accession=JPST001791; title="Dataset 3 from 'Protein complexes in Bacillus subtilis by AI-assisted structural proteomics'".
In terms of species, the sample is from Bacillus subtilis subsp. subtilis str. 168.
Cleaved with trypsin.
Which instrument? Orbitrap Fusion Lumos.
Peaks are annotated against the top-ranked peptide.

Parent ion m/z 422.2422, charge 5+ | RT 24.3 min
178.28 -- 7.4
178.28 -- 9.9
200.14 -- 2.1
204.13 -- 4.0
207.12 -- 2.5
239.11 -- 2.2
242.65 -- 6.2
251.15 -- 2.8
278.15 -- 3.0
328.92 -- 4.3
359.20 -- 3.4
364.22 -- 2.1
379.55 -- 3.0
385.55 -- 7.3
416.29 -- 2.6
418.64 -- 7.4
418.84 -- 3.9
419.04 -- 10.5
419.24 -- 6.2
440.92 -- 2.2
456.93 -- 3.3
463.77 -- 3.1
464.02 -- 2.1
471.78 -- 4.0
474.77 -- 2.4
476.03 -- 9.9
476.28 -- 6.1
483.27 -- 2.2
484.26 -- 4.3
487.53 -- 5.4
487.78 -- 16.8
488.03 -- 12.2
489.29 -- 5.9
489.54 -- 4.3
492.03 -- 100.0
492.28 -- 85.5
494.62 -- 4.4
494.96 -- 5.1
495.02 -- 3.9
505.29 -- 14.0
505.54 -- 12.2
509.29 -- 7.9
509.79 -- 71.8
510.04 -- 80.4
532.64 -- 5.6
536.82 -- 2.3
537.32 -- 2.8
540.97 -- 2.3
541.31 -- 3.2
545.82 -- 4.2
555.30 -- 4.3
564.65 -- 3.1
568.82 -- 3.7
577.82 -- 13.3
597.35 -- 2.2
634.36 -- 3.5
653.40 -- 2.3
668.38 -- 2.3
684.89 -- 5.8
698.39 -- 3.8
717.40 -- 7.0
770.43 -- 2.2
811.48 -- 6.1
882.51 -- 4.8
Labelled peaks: {"y2": 204.13, "y4": 416.29, "y7": 717.40, "y7++": 359.20, "y10++": 509.29, "y11++": 577.82, "y11+++": 385.55, "y12++": 634.36, "y13++": 684.89, "y13+++": 456.93, "y14+++": 494.62, "y15+++": 532.64, "b4++": 207.12, "y7-CH4SO": 653.40, "y11-CH4SO++": 545.82, "y11-H2O++": 568.82, "b3-H2O": 239.11, "prec-H2O^5": 418.64, "prec-NH3^5": 418.84, "y14+++ isotope": 494.96}
Top candidate: AANRVNITIHTAKPGM(+15.99)VIGK
Probability correct: 0.90
Other candidates: none in contention
Modifications: oxidation on M16 | Chemical formula: C91H159N29O26S | Calculated mass: 2106.1732 Da | Precursor error: +0.7 ppm | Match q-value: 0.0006 | Protein: Small ribosomal subunit protein uS3 (rpsC, P21465) | Order not fixed by the main ion series: A1-R4, T11-K13, P14-M16, V17-I18, G19-K20